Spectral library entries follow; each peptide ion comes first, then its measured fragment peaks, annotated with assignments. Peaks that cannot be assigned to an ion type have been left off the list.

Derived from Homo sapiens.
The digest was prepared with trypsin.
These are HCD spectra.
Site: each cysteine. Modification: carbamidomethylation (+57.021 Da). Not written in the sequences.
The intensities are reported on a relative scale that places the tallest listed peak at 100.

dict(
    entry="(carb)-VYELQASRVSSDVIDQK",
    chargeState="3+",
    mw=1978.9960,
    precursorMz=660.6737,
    msms=[(143.081,27,"b1"),(147.113,32,"y1"),(201.124,14,"internal ID-CO"),(229.118,8,"internal ID"),(242.150,7,"internal LQ"),(257.160,25,"y2-H2O"),(258.145,60,"y2-NH3"),(265.118,8,"internal YE-CO"),(275.171,56,"y2"),(293.113,43,"internal YE"),(306.144,39,"b2"),(390.198,40,"y3"),(435.186,38,"b3"),(503.282,19,"y4"),(602.352,27,"y5"),(652.845,36,"y12++"),(707.870,7,"y13-H2O++"),(716.875,42,"y13++"),(717.374,52,"y6"),(773.418,47,"y14++"),(828.925,7,"y15-H2O++"),(829.433,11,"y15-NH3++"),(837.939,46,"y15++"),(891.438,33,"y8"),(919.468,100,"y16++"),(990.511,21,"b8")]
)
Match probability: 0.99